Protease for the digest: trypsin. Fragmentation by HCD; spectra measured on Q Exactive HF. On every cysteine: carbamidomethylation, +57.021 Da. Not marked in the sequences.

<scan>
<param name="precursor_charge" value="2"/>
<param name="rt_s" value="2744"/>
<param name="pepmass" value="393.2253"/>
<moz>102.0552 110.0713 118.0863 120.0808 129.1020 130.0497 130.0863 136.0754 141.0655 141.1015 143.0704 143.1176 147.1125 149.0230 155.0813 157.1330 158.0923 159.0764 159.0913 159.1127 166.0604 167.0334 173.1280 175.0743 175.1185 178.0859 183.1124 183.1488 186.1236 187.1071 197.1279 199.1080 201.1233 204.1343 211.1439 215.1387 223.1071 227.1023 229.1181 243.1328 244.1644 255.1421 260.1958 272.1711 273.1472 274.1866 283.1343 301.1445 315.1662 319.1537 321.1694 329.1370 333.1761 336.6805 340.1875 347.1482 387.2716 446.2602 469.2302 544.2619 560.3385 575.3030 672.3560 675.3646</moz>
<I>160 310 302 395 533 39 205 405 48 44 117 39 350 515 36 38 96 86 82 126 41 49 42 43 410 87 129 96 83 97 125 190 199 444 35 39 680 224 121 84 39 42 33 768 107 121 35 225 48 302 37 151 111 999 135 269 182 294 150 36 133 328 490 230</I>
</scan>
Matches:
#1 LPELEGK 99%
Mods: none; Chemical formula: C35H60N8O12; Calculated mass: 784.4331 Da; Bond coverage: 6 of 6; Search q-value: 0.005; Observed mass: 784.436 Da; Residues whose order the peaks leave open: none
Annotation:
147.1125 y1
204.1343 y2
333.1761 y3
446.2602 y4
575.3030 y5
672.3560 y6
336.6805 y6^2
211.1439 b2
340.1875 b3
129.1020 y1-18
130.0863 y1-17
186.1236 y2-18
187.1071 y2-17
315.1662 y3-18
183.1488 a2
469.2302 internal PELE
102.0552 immonium E